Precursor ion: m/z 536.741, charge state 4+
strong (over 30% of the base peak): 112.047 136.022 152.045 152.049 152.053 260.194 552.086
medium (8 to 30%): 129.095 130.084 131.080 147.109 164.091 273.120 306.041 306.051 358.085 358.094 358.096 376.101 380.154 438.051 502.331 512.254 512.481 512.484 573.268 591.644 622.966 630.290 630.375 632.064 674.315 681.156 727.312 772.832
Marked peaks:
260.194	y2
502.331	y4
630.375	y5
674.315	y11^2+
273.120	b3
573.268	b6
630.290	b7
131.080	a2
Proposed sequence: SANGKDGS[+79.9663]HRS[+79.9663]GAEQIELK (35%); else S[+79.9663]ANGKDGSHRS[+79.9663]GAEQIELK (25%); else S[+79.9663]ANGKDGS[+79.9663]HRSGAEQIELK (25%)
Source protein: Uncharacterized protein (CHLRE_11g474950v5, A0A2K3D896)
Species: Chlamydomonas reinhardtii
Precursor neutral mass: 2142.935 Da

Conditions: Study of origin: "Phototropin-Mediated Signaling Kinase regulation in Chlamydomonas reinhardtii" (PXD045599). Sample organism: Chlamydomonas reinhardtii. Phosphoproteomics of Chlamydomonas reinhardtii wild type and phototropin mutant cells to find kinases in the phototropin signaling pathway. Cells were dark acclimated and then exposed to blue light. enzyme=trypsin. The mass spectrometer used for acquisition was TripleTOF 5600.